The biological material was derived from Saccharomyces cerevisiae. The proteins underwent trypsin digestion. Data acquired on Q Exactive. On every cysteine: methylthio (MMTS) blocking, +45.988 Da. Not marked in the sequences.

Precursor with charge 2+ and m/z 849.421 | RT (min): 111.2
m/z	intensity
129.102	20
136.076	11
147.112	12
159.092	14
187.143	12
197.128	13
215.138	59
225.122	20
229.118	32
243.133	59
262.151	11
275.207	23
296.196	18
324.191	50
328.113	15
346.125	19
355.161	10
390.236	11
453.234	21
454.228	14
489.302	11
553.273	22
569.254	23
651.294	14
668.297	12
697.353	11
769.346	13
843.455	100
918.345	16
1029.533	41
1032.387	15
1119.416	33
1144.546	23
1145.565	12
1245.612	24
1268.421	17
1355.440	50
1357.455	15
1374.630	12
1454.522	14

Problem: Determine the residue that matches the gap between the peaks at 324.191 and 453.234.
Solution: Delta = 129.043; match: glutamate (E) (residue mass 129.043).

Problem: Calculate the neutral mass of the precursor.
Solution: Result 1696.827 Da; calc: (m/z − 1.00728) × 2.

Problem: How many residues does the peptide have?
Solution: 14 amino acid residues.

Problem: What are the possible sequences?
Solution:
1. (pyro)-QIVETDWPQEVDKK (0.99)

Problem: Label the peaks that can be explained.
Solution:
- y1-H2O, 129.102
- y1, 147.112
- Imm-W, 159.092
- a2, 197.128
- b2, 225.122
- internal VE, 229.118
- y2, 275.207
- a3, 296.196
- b3, 324.191
- internal ETD-H2O, 328.113
- internal ETD, 346.125
- internal PQE, 355.161
- y3, 390.236
- b4, 453.234
- internal PQEV, 454.228
- y4, 489.302
- internal PQEVD, 569.254
- b6-H2O, 651.294
- internal PQEVDK, 697.353
- y7, 843.455
- y8, 1029.533
- y10, 1245.612